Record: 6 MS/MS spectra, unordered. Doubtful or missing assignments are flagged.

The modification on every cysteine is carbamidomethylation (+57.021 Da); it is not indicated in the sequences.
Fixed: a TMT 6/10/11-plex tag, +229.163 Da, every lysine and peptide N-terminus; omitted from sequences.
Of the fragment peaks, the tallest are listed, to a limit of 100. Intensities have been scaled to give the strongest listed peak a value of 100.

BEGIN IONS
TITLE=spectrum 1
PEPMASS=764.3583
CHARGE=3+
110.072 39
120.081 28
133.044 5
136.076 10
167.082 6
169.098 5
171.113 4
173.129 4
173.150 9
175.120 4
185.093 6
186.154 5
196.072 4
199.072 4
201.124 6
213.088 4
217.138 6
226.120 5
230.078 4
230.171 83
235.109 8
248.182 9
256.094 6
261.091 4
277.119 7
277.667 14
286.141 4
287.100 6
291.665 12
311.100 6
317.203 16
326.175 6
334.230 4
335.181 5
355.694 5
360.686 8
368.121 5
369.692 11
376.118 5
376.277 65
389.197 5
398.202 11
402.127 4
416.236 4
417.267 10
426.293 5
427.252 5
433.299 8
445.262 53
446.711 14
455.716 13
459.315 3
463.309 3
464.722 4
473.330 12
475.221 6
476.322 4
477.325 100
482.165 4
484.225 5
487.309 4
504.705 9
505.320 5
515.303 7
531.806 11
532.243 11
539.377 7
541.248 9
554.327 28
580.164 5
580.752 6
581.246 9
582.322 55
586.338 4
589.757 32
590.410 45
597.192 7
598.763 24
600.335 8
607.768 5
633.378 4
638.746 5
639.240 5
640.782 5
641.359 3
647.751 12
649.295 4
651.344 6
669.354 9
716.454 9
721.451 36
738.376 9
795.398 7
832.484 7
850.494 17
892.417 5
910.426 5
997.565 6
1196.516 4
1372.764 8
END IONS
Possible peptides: not identified

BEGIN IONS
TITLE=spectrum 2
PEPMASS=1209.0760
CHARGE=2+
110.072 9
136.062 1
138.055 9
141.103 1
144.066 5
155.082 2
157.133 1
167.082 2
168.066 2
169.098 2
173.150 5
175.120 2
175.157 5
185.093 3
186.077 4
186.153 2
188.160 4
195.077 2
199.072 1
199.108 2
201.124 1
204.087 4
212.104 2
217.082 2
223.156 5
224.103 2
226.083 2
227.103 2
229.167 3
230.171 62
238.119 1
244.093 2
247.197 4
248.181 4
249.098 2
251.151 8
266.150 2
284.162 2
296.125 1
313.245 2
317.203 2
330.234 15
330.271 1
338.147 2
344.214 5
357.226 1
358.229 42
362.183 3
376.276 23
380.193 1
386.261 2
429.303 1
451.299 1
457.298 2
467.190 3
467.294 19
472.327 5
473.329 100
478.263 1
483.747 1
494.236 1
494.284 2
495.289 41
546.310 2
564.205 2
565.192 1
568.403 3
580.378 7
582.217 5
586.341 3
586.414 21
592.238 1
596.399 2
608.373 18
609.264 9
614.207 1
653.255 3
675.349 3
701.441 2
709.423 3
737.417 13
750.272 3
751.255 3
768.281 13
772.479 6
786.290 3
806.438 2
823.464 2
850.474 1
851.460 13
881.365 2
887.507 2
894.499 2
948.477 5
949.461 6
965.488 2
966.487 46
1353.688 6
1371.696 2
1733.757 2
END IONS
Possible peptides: {"QHLENDPGS(ph)NEDADIPK": "99%"}
Bonds covered: 12 of 16; Protein: Thioredoxin-like protein 1 (Txnl1, Q8CDN6)
Assigned peaks: 473.329: y2, 230.171: tag ion, 966.487: b6, 358.229: b1, 495.289: b2, 376.276: y1, 586.414: y3, 467.294: a2, 608.373: b3, 330.234: a1, 737.417: b4, 851.460: b5, 110.072: imm. H, 251.151: HL internal, 580.378: a3, 1353.688: y11-H3PO4, 949.461: b6-NH3, 772.479: y5, 223.156: HL-CO internal, 948.477: b6-H2O, 362.183: HLE-H2O internal, 709.423: a4, 568.403: y3-H2O, 701.441: y4, 823.464: a5, 887.507: y6, 1733.757: b14-H3PO4, 244.093: EN internal, 155.082: PG internal, 226.083: EN-H2O internal, 478.263: b2-NH3, 380.193: HLE internal, 494.236: HLEN internal

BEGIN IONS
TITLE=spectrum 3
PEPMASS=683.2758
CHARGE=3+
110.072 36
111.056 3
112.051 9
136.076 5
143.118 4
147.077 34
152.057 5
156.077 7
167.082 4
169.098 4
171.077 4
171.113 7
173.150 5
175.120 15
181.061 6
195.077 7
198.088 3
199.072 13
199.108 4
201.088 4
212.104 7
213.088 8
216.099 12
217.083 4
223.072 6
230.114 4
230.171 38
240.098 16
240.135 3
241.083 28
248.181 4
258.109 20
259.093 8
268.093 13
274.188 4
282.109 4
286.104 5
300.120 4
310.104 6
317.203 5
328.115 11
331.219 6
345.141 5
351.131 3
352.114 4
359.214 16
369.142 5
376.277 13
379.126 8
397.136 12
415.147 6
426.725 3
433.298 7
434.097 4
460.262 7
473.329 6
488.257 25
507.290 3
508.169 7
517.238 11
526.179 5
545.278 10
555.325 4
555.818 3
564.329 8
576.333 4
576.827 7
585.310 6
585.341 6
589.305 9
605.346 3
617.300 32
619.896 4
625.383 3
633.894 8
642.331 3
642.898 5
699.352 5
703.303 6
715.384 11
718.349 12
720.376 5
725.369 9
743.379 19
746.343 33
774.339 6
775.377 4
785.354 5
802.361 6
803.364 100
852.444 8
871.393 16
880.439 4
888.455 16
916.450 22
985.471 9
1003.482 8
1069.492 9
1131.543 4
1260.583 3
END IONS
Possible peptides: {"EEEEGISQESS(ph)EEEQ": "50%", "EEEEGISQES(ph)SEEEQ": "50%"}
The fragments leave the site open.
Protein: High mobility group protein HMG-I/HMG-Y (Hmga1, P17095)
Assigned peaks, assuming the first: 803.364: b5, 230.171: tag ion, 147.077: y1, 746.343: b4, 617.300: b3, 488.257: b2, 916.450: b6, 258.109: y2-H2O, 359.214: b1, 888.455: a6, 718.349: a4, 985.471: b7-H2O, 589.305: a3, 1003.482: b7, 259.093: y2-NH3, 460.262: a2, 331.219: a1, 785.354: b5-H2O, 345.141: SQE internal, 775.377: a5, 1131.543: b8, 1260.583: b9

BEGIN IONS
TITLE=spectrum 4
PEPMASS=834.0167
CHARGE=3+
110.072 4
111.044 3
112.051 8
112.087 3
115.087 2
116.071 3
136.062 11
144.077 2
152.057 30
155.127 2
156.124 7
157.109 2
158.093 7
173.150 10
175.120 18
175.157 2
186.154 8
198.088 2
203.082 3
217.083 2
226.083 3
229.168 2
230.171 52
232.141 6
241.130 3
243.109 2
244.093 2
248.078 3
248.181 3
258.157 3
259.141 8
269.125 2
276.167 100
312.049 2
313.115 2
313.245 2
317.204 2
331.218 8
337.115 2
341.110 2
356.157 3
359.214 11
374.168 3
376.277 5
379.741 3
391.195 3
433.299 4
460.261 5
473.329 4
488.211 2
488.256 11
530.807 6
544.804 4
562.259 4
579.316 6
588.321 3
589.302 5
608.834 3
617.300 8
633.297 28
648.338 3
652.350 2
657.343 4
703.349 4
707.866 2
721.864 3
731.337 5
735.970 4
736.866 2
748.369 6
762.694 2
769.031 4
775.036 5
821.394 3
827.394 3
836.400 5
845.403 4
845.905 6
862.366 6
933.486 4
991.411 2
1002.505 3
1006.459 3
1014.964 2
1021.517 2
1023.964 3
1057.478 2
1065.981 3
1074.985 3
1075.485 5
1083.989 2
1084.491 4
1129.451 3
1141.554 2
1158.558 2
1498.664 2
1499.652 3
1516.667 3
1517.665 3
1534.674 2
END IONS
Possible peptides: {"EEENKS(ph)S(ph)SEGGDAGNDTR": "35%", "EEENKS(ph)SS(ph)EGGDAGNDTR": "35%", "EEENKSS(ph)S(ph)EGGDAGNDTR": "30%"}
The fragments leave the site open.
Protein: Hepatoma-derived growth factor-related protein 3 (Hdgfl3, Q9JMG7)
Assigned peaks, assuming the first: 276.167: y2, 230.171: tag ion, 633.297: y6, 175.120: y1, 359.214: b1, 488.256: b2, 617.300: b3, 259.141: y2-NH3, 331.218: a1, 158.093: y1-NH3, 862.366: y9, 579.316: b6-H3PO4²⁺, 731.337: b4, 589.302: a3, 460.261: a2, 544.804: b5²⁺, 703.349: a4, 562.259: y5, 391.195: y3, 226.083: EN-H2O internal, 112.087: imm. R-NH3, 374.168: y3-NH3, 258.157: y2-H2O, 991.411: y10, 217.083: SE internal, 244.093: EN internal, 243.109: AGN internal, 488.211: y4-NH3, 157.109: y1-H2O

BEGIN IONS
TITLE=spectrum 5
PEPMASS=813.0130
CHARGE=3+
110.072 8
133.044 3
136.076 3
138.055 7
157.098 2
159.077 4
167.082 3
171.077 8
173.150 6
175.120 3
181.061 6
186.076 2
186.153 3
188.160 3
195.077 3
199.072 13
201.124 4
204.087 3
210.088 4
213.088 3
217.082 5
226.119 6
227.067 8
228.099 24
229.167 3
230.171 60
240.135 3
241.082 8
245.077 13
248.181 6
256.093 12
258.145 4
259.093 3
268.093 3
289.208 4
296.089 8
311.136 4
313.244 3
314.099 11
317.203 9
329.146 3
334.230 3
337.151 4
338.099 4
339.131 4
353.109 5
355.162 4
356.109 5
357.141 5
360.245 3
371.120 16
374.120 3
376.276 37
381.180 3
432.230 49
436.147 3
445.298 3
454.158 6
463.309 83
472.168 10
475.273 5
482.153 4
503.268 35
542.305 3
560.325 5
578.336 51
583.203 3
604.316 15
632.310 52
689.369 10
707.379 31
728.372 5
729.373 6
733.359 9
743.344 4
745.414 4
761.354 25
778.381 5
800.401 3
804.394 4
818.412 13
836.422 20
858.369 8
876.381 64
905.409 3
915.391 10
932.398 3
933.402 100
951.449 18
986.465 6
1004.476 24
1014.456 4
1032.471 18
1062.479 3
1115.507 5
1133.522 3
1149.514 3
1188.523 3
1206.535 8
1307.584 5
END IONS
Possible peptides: {"SDAEEDGVTGS(ph)Q(deam)DEEDSK": "95%"}
Bonds covered: 15 of 17; Protein: Calnexin (Canx, P35564)
Assigned peaks: 933.402: b7, 463.309: y2, 876.381: b6, 230.171: tag ion, 632.310: b4, 578.336: y3, 432.230: b2, 376.276: y1, 503.268: b3, 707.379: y4, 761.354: b5, 1004.476: a8, 836.422: y5, 951.449: y6, 1032.471: b8, 604.316: a4, 245.077: ED internal, 818.412: y5-H2O, 689.369: y4-H2O, 915.391: b7-H2O, 733.359: a5, 317.203: b1, 1206.535: y9-H3PO4, 227.067: ED-H2O internal, 241.082: EE-H2O internal, 858.369: b6-H2O, 1307.584: y10-H3PO4, 217.082: ED-CO internal, 560.325: y3-H2O, 356.109: EED-H2O internal, 475.273: a3, 1115.507: b9-H2O, 159.077: TG internal, 743.344: b5-H2O, 289.208: a1, 1014.456: b8-H2O, 201.124: VT internal, 258.145: GVT internal, 905.409: a7, 1133.522: b9, 259.093: EE internal, 1062.479: y7-H2O, 240.135: GVT-H2O internal, 445.298: y2-H2O, 374.120: EED internal, 1149.514: y8-H3PO4, 157.098: GV internal

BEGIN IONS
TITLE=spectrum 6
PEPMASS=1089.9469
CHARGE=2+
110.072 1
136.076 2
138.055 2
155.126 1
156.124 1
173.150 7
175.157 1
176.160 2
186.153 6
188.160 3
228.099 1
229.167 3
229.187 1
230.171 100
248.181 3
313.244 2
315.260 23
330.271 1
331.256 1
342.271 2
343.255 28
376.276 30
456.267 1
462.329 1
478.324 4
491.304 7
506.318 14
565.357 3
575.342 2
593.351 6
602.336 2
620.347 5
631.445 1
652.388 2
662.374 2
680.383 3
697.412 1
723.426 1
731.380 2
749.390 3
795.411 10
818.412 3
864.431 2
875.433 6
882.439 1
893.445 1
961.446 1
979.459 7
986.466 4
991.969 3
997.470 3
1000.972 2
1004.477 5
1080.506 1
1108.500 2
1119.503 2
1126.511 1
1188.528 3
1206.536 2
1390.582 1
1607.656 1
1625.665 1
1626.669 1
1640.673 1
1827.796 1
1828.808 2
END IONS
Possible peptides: {"IYSSDS(ph)DEGS(ph)EEDK": "95%"}
Bonds covered: 9 of 13; Protein: RNA polymerase-associated protein LEO1 (Leo1, Q5XJE5)
Assigned peaks: 230.171: tag ion, 376.276: y1, 343.255: b1, 315.260: a1, 506.318: b2, 795.411: b5, 491.304: y2, 979.459: b7-H3PO4, 593.351: b3, 875.433: y6-H3PO4, 1004.477: y7-H3PO4, 620.347: y3, 478.324: a2, 749.390: y4, 680.383: b4, 565.357: a3, 818.412: y5-H3PO4, 602.336: y3-H2O, 864.431: b6-H3PO4, 731.380: y4-H2O, 1108.500: b8-H3PO4, 652.388: a4, 136.076: imm. Y, 575.342: b3-H2O, 662.374: b4-H2O, 1119.503: y8-H3PO4

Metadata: The sample derives from Mus musculus.